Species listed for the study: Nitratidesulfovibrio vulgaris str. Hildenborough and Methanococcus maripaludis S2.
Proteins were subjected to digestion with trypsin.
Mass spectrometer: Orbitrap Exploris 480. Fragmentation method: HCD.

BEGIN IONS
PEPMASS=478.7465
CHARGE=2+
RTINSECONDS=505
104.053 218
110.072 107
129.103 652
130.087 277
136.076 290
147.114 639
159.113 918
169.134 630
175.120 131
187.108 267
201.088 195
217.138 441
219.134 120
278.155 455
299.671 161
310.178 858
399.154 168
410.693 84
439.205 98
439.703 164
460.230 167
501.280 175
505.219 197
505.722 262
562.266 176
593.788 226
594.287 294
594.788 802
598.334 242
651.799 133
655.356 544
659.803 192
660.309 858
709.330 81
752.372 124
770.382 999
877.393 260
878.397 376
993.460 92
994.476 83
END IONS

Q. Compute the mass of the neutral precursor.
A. 955.478 Da, the result of (m/z minus 1.00728) times 2.

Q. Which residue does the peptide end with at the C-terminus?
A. R, that is, arginine.

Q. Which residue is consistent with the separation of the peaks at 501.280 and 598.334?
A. The separation is 97.054, consistent with proline (P) at residue mass 97.053.

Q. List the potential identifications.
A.
#1 SVDGPPQTR | 0.99

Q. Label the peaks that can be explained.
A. 770.382 is y7+, 159.113 is a2+, 655.356 is y6+, 187.108 is b2+, 598.334 is y5+, 501.280 is y4+, 299.671 is y5++, 175.120 is y1+, 752.372 is y7-H2O+

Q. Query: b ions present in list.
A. b2.